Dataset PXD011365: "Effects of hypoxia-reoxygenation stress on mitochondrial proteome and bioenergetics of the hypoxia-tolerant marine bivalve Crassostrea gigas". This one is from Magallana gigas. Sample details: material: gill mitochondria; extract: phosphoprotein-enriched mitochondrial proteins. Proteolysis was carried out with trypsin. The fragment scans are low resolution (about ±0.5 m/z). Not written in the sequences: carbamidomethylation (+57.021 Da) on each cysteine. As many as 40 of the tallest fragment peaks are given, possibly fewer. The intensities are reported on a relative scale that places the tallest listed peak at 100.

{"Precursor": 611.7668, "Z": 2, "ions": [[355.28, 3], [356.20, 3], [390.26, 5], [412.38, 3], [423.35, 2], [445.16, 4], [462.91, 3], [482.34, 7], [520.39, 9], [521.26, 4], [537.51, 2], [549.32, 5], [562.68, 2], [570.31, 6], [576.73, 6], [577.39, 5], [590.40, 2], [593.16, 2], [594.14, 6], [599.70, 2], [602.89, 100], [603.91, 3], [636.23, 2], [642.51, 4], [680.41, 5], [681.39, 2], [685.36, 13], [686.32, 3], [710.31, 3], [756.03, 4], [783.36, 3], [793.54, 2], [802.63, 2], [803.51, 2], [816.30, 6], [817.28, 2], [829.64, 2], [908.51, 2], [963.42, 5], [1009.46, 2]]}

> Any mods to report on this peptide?
No, none to report.

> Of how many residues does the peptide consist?
The peptide is 9 residues long.

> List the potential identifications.
QMFMDFFEK
Posterior probability: 99%

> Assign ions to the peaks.
precursor-H2O++ 602.89
y(5) 685.36
b(4)-H2O 520.39
y(7)++ 482.34
y(6) 816.30
y(4) 570.31
y(7) 963.42
b(3)-NH3 390.26
y(5) iso1 686.32
b(6)-NH3 783.36
b(5)-NH3 636.23
y(3) 423.35
y(6) iso1 817.28

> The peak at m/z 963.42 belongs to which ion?
Ion y(7) is the peak at m/z 963.42: the last 7 residues (FMDFFEK), charge 1+.

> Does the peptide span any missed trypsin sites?
Missed cleavages: none.

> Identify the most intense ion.
m/z 602.89 corresponds to precursor-H2O++, i.e. the whole peptide after loss of water.